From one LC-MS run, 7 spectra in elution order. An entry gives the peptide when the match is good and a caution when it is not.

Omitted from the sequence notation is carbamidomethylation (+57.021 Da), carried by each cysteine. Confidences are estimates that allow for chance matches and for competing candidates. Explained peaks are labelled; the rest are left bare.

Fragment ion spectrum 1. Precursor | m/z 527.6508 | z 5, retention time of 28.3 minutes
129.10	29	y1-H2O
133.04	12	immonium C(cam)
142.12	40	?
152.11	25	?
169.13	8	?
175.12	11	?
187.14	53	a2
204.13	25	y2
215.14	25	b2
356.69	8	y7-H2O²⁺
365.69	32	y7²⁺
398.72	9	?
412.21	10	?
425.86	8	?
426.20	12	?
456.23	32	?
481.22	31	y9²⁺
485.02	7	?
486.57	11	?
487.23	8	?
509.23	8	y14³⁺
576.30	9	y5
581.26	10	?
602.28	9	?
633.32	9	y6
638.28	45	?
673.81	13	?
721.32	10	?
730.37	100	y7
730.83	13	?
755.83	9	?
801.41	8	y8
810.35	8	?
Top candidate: LTPGYHGFHVHENPSCAPGEKDGK, fairly high
Modified residues: only the fixed ones
Matched intensity: 54%
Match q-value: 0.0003
Species: Brucella abortus

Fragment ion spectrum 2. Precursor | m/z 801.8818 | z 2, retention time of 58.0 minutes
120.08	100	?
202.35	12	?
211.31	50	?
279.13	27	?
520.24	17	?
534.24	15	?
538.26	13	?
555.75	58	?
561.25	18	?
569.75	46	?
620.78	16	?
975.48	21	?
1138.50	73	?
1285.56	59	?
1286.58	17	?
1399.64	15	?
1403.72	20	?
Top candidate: unassigned

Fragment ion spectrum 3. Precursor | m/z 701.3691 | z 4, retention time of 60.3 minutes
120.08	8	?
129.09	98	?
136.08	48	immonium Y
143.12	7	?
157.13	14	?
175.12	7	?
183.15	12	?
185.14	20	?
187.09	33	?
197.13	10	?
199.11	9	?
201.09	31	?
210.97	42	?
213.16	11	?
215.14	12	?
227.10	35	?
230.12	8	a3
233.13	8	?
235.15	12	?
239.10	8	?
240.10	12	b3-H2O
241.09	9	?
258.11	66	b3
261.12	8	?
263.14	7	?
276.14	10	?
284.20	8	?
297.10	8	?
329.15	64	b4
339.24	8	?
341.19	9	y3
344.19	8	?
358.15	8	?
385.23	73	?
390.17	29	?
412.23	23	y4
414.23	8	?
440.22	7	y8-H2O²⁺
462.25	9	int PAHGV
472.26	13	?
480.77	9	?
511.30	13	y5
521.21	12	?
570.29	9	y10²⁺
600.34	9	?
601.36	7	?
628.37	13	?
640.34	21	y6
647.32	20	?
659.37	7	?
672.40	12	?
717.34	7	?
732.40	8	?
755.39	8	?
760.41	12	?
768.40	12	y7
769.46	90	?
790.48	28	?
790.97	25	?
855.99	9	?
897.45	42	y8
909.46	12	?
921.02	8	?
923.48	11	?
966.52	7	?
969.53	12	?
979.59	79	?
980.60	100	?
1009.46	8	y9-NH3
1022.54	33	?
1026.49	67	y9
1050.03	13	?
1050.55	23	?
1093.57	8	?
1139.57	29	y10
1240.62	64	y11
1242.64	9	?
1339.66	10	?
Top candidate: AGEAIVYPAHGVGQIVTIEEQEVAGHK, high
Modified residues: none
Matched intensity: 30%
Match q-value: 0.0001
Species: Brucella abortus
Likely also present: YPEMPVFQKPIPPSVLTR/3 at m/z 700.39, with y1 175.12, b2 261.12, b3 390.17, y6 672.40, y7 769.46, y9 979.59

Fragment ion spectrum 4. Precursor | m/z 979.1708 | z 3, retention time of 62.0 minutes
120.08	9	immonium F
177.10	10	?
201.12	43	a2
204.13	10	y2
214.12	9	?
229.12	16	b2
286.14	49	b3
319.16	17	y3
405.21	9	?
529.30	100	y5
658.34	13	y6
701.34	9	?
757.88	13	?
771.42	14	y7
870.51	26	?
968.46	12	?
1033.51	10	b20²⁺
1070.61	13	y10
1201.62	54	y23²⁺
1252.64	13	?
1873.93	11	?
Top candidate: DLGFTPPAHYTLHDATGASIVIEPIDGK, fairly high
Modified residues: none
Matched intensity: 76%
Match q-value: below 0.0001
Species: Brucella abortus

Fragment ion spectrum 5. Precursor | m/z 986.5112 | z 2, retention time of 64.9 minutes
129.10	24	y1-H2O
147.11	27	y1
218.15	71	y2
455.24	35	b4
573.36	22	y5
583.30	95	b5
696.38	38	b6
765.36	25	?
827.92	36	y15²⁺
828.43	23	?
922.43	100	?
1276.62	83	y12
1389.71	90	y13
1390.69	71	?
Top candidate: GFIHQISDESGLDELLAK, fairly high
Modified residues: none
Matched intensity: 70%
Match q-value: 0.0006
Species: Brucella abortus

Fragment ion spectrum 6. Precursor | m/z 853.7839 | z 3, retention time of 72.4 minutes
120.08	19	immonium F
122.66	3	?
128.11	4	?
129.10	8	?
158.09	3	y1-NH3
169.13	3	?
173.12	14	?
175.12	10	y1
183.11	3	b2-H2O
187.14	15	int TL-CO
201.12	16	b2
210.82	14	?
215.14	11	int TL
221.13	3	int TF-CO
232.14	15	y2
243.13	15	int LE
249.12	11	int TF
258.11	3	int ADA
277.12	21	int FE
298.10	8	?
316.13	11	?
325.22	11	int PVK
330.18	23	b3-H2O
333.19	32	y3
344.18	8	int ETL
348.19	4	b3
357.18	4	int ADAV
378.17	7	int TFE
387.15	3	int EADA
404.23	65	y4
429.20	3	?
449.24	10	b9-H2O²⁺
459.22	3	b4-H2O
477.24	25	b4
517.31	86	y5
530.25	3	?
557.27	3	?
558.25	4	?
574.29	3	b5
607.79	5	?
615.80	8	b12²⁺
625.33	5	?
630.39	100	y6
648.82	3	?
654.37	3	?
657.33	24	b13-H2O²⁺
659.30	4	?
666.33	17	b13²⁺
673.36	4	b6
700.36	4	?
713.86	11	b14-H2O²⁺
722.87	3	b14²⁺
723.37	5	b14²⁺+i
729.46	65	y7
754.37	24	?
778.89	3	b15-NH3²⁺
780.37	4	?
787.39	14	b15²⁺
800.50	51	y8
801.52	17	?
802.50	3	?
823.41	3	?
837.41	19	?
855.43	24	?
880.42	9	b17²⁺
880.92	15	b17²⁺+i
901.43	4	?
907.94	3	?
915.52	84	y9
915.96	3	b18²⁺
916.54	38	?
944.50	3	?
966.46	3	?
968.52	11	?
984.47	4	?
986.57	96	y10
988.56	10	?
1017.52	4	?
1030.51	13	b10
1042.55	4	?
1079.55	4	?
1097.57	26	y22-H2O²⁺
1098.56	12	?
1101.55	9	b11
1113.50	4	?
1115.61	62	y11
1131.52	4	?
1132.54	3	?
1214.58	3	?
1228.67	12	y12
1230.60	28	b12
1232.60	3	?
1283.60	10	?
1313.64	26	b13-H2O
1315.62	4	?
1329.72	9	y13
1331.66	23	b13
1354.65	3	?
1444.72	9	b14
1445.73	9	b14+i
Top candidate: VTFEPVKGGDAETLEADAVLIATGR, high
Modified residues: none
Matched intensity: 78%
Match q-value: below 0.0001
Species: Brucella abortus

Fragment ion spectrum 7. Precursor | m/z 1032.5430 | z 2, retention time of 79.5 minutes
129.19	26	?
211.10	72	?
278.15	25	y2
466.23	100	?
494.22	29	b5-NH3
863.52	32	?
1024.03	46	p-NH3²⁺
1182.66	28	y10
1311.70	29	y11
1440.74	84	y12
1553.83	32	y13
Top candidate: QEGPVLEETFAPILYVMK, fairly high
Modified residues: none
Matched intensity: 54%
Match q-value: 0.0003
Species: Brucella abortus

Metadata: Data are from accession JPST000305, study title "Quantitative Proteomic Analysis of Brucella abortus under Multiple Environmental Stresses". Source organism: Brucella abortus. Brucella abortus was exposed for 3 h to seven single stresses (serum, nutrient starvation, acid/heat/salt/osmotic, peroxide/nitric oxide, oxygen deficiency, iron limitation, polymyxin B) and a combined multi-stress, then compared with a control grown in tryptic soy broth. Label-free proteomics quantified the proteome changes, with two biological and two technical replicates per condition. Recorded for this sample: strain: 104-M; material: cells. Protein digestion was performed with trypsin. Measurements were performed with Q Exactive as the instrument.